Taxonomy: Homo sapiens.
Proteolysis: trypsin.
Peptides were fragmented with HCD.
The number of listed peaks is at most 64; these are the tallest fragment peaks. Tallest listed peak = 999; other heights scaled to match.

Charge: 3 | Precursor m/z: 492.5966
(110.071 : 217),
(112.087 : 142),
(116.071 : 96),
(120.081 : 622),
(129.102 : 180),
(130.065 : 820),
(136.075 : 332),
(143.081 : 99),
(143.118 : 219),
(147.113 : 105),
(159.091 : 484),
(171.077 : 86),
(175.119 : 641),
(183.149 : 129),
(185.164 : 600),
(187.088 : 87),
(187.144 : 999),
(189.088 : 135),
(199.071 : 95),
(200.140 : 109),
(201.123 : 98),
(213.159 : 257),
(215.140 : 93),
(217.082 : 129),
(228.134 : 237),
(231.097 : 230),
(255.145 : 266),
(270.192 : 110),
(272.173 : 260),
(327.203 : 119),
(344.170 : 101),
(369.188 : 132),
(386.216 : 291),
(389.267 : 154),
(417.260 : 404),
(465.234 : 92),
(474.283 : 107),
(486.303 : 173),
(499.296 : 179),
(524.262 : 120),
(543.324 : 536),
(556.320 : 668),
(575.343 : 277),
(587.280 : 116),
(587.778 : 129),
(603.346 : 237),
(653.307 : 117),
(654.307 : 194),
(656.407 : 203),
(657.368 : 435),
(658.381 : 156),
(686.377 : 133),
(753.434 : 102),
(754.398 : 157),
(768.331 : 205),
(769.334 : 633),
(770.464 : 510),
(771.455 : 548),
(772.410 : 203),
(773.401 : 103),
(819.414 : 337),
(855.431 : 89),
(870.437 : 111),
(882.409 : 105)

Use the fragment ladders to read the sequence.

The precursor's neutral mass is 1474.768 Da, given m/z 492.5966 and charge 3+.

y ions in order from the C-terminus, measured from water plus a proton (19.018):
y1 175.119: +156.101 = R
y2 272.173: +97.054 = P
y3 386.216: +114.043 = N
y4 499.296: +113.080 = L/I
y5 556.320: +57.024 = G
y6 657.368: +101.048 = T
Remainder from the last y ion to MH+: 818.41 = a gap that this step does not resolve

b series, N-terminal residue first, counted from a proton (1.007):
b2 270.192: +269.185 = a mass that would fit L/I + R
b3 417.260: +147.068 = F
b4 603.346: +186.086 = W
b6 819.414: +216.068 = a mass that would fit D + T, or E + S

The steps fix <gap 269.185>FW<gap 216.068>TGLNPR, where a mass stands for residues that they leave open. L is written for L/I.

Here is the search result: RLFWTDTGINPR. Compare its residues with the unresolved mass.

Gap 269.185 -> RL (269.185)
Gap 216.068 -> TD (216.075)
Its calculated mass is 1474.768 Da, and the precursor gives 1474.768.

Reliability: 99%
Identified fragments: 175.119 y1, 272.173 y2, 386.216 y3, 499.296 y4, 556.320 y5, 657.368 y6, 270.192 b2, 417.260 b3, 603.346 b4, 819.414 b6, 255.145 y2-NH3, 369.188 y3-NH3, 754.398 y7-H2O, 855.431 y8-H2O, 686.377 b5-H2O, 389.267 a3, 575.343 a4, 112.087 Imm-R-NH3, 120.081 Imm-F, 159.091 Imm-W
Another precursor seems to contribute: VLNLGPITR, 2+, precursor 491.81. Ions: 213.159 b2, 327.203 b3, 486.303 y4, 543.324 y5, 656.407 y6